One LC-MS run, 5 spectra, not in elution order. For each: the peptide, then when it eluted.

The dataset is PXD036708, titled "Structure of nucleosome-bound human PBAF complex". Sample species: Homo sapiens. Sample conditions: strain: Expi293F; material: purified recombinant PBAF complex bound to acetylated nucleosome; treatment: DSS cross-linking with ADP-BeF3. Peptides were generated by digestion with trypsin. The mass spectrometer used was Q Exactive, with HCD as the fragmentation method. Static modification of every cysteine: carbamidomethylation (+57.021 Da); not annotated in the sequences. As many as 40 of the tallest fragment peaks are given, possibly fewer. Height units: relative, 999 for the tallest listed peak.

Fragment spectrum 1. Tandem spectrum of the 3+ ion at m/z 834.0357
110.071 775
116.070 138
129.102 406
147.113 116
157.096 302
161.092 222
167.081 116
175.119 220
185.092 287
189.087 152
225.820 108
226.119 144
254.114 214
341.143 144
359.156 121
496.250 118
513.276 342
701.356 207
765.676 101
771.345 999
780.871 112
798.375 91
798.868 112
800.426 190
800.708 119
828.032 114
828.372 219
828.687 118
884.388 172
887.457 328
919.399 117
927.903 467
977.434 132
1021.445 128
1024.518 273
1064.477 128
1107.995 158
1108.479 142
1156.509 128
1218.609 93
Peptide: TSPSSSVSGDFDDGHHSVSTPGPSR
Estimated probability: 99%
Annotation: 110.071 -> immonium H; 157.096 -> internal SP-CO; 161.092 -> a2+; 167.081 -> internal SP-H2O; 175.119 -> y1+; 185.092 -> internal SP; 189.087 -> b2+; 359.156 -> internal SPSS; 496.250 -> y5-NH3+; 513.276 -> y5+; 701.356 -> y7+; 771.345 -> y23+++; 800.426 -> y8+; 828.032 -> parent-H2O+++; 828.372 -> parent-NH3+++; 884.388 -> y17++; 887.457 -> y9+; 919.399 -> y18-NH3++; 927.903 -> y18++; 977.434 -> y19++; 1024.518 -> y10+; 1064.477 -> y21++; 1107.995 -> y22++; 1156.509 -> y23++; 1218.609 -> y12+
Eluted at 31.6 min

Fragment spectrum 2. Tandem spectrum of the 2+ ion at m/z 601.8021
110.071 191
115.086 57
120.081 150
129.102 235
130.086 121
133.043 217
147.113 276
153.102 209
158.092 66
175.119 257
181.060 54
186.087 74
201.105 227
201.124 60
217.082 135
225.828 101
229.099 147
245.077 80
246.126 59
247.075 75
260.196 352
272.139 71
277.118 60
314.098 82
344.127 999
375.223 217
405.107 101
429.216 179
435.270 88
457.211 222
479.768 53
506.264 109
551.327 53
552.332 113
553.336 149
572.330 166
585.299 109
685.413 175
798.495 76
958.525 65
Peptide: DECILHFLR
Estimated probability: 99%
Annotation: 110.071 -> immonium H; 120.081 -> immonium F; 133.043 -> immonium C(cam); 158.092 -> y1-NH3+; 175.119 -> y1+; 217.082 -> a2+; 245.077 -> b2+; 405.107 -> b3+; 435.270 -> y3+; 479.768 -> y7++; 572.330 -> y4+; 685.413 -> y5+; 798.495 -> y6+; 958.525 -> y7+
Eluted at 67.8 min

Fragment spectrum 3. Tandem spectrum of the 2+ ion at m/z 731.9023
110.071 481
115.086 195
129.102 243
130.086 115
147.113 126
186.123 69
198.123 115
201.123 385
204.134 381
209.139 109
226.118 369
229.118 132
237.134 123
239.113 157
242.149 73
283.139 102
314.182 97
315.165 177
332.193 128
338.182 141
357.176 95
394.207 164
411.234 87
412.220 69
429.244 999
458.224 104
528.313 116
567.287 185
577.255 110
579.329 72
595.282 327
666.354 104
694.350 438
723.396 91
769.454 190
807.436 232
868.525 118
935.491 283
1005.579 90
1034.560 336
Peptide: DLQTHVIQVPQGK
Estimated probability: 99%
Annotation: 110.071 -> immonium H; 129.102 -> y1-H2O+; 130.086 -> y1-NH3+; 147.113 -> y1+; 186.123 -> y2-H2O+; 198.123 -> internal PQ-CO; 201.123 -> a2+; 204.134 -> y2+; 209.139 -> internal HV-CO; 226.118 -> internal PQ; 229.118 -> b2+; 237.134 -> internal HV; 239.113 -> internal TH; 242.149 -> internal LQ; 283.139 -> internal PQG; 314.182 -> y3-H2O+; 315.165 -> y3-NH3+; 332.193 -> y3+; 338.182 -> internal THV; 357.176 -> b3+; 411.234 -> y4-H2O+; 412.220 -> y4-NH3+; 429.244 -> y4+; 458.224 -> b4+; 528.313 -> y5+; 567.287 -> a5+; 595.282 -> b5+; 666.354 -> a6+; 694.350 -> b6+; 723.396 -> parent-NH3++; 769.454 -> y7+; 807.436 -> b7+; 868.525 -> y8+; 935.491 -> b8+; 1005.579 -> y9+; 1034.560 -> b9+
Eluted at 66.0 min

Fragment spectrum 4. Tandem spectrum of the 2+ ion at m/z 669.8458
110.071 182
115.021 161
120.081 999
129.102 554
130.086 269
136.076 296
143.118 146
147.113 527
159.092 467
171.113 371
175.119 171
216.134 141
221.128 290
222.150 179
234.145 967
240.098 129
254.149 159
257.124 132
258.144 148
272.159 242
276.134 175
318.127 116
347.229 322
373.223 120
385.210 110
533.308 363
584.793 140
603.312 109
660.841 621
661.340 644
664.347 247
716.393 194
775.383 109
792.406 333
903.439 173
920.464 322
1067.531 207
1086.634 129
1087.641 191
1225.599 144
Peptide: LGTFQQMWISK
Estimated probability: 99%
Annotation: 120.081 -> immonium F; 129.102 -> y1-H2O+; 130.086 -> y1-NH3+; 143.118 -> a2+; 147.113 -> y1+; 159.092 -> immonium W; 171.113 -> b2+; 216.134 -> y2-H2O+; 234.145 -> y2+; 254.149 -> b3-H2O+; 257.124 -> internal QQ; 272.159 -> b3+; 276.134 -> internal FQ; 318.127 -> internal MW; 347.229 -> y3+; 533.308 -> y4+; 584.793 -> y9++; 660.841 -> parent-H2O++; 661.340 -> parent-H2O++ 13C; 664.347 -> y5+; 775.383 -> y6-NH3+; 792.406 -> y6+; 903.439 -> y7-NH3+; 920.464 -> y7+; 1067.531 -> y8+; 1225.599 -> y10+
Eluted at 69.5 min

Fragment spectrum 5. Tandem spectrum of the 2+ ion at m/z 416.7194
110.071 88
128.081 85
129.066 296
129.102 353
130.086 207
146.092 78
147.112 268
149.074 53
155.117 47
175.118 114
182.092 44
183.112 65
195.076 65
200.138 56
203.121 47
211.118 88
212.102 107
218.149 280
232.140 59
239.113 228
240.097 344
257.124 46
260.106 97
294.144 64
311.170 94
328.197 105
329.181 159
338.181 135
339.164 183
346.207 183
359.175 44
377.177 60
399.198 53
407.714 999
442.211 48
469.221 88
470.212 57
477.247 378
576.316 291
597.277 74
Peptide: QQVMQAK
Estimated probability: 99%
Annotation: 129.102 -> y1-H2O+; 130.086 -> y1-NH3+; 147.112 -> y1+; 200.138 -> y2-H2O+; 218.149 -> y2+; 239.113 -> b2-H2O+; 240.097 -> b2-NH3+; 257.124 -> b2+; 260.106 -> internal MQ; 328.197 -> a3+; 329.181 -> y3-NH3+; 338.181 -> b3-H2O+; 339.164 -> b3-NH3+; 346.207 -> y3+; 359.175 -> internal QVM; 407.714 -> parent-H2O++; 469.221 -> b4-H2O+; 477.247 -> y4+; 576.316 -> y5+; 597.277 -> b5-H2O+
Eluted at 18.8 min